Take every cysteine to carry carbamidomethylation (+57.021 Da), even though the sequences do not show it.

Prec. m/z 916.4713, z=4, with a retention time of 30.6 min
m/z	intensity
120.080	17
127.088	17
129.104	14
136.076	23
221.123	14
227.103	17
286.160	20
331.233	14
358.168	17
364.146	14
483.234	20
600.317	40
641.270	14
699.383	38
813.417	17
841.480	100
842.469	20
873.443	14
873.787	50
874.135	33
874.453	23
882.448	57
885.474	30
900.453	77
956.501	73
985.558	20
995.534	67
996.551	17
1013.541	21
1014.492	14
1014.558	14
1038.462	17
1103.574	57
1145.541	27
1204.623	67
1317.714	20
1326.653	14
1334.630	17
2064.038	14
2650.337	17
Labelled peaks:
y3 +IAK 331.233
y8 841.480
y9 +D 956.501
y10 +F 1103.574
y11 +T 1204.623
y12 +L 1317.714
y24 2650.337
b5 600.317
b6 +V 699.383
b8 +GG 813.417
b9 +S 900.453
b10 +I 1013.541
y1-H2O 129.104
b9-H2O 882.448
b10-H2O 995.534
internal-PE 227.103
F immonium 120.080
Y immonium 136.076
Sequence: HSVYIVGGSIPELADDKVYNTSLTFDPNGEIIAK
Confidence: 0.90
Chemical formula: C165H256N40O54; Share of listed intensity explained: 63%; Bonds covered: 11 of 33; Observed mass: 3661.856 Da; Residues the ladder does not order: H1-I5, P11-S22, P27-I31, I32-K34

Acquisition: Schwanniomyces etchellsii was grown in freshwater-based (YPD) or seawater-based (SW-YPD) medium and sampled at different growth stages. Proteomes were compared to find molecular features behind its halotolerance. Sample details: organism: Schwanniomyces etchellsii; strain: CECT 11406; material: yeast cells. Proteolysis: trypsin. The measurements were made on TripleTOF 6600+.